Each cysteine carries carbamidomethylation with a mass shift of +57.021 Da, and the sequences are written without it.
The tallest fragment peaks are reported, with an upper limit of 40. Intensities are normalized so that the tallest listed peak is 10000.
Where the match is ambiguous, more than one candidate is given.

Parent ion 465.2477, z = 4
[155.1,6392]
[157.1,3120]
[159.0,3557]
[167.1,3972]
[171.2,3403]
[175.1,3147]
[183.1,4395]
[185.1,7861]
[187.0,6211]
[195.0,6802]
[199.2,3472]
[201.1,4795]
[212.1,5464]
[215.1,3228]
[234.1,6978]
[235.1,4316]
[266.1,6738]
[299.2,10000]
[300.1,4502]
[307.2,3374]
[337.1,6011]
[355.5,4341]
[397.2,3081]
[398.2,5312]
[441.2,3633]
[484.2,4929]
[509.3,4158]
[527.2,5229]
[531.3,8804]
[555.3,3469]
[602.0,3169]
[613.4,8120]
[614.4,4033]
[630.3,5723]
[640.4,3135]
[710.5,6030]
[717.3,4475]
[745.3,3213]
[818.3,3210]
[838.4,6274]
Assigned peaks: {"155.1": "y1", "212.1": "y2", "299.2": "y3", "398.2": "y4", "527.2": "y5", "640.4": "y6", "838.4": "y8", "195.0": "b2", "266.1": "b3", "337.1": "b4", "484.2": "b5", "167.1": "a2"}
Proposed peptide: GHAAFTSDPK(+8.01)PTIEVSGK(+8.01), probability 99%
Modifications: a heavy SILAC label on K10 and a heavy SILAC label on K18 | Chemical formula: C69[13C]12H128N18[15N]4O27 | Theoretical neutral mass: 1856.9603 Da | Protein: Glutathione reductase, mitochondrial (GSR, P00390) | Species: Homo sapiens | Measured neutral mass: 1856.962 Da

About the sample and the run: The sample was taken from Homo sapiens. Acquired on Orbitrap Fusion. Fragments were measured at unit resolution, so match them within 0.5 m/z.